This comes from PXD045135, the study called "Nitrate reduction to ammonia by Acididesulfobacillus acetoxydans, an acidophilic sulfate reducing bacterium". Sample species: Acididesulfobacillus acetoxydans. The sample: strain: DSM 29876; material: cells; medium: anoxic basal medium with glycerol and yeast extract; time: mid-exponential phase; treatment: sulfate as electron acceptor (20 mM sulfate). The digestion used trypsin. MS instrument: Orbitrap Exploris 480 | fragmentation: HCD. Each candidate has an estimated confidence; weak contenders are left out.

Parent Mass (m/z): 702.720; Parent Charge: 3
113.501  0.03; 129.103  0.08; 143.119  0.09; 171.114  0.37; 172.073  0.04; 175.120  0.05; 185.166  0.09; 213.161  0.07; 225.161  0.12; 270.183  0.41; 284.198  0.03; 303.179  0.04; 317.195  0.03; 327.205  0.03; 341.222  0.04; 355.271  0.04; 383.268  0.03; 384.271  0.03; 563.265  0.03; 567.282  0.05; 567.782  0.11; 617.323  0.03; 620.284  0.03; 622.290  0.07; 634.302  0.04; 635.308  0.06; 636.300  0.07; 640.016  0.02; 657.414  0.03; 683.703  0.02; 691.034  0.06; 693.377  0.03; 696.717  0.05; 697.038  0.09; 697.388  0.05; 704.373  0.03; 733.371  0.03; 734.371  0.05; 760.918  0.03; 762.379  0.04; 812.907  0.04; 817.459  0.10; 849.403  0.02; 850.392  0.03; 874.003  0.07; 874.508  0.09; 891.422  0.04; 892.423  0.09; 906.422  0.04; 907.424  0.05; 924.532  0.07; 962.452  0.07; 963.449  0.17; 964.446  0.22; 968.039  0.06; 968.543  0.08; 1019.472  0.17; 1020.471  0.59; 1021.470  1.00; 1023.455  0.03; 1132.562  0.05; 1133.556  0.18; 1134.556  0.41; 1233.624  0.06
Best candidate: GNSTILLRGESGTGKELFAR
Certainty: probable
Other candidates: none in contention
Modifications: none
Formula: C90H152N28O30
Theoretical neutral mass: 2105.1229 Da
Cleavages seen: 7 of 19
Protein's organism: Acididesulfobacillus acetoxydans
Observed mass: 2105.138 Da
Residues the ladder does not order: G1-N2, R8-A19
What each peak is:
m/z 172.073: b2
m/z 175.120: y1
m/z 617.323: y12-H2O++
m/z 696.717: prec-H2O+++
m/z 697.038: prec-NH3+++
m/z 704.373: y13++
m/z 760.918: y14++
m/z 817.459: y15++
m/z 874.003: y16++
m/z 874.508: y16++ isotope
m/z 924.532: y17++
m/z 968.039: y18++
m/z 968.543: y18++ isotope
m/z 1233.624: y12-H2O
Likely co-fragmented peptide: VAVIGGGDVAMDAAR/2 at m/z 701.37, with b2 171.114, b3 270.183, y3 317.195, b4 383.268, y5 563.265, y6 634.302, y7 733.371, y11 1019.472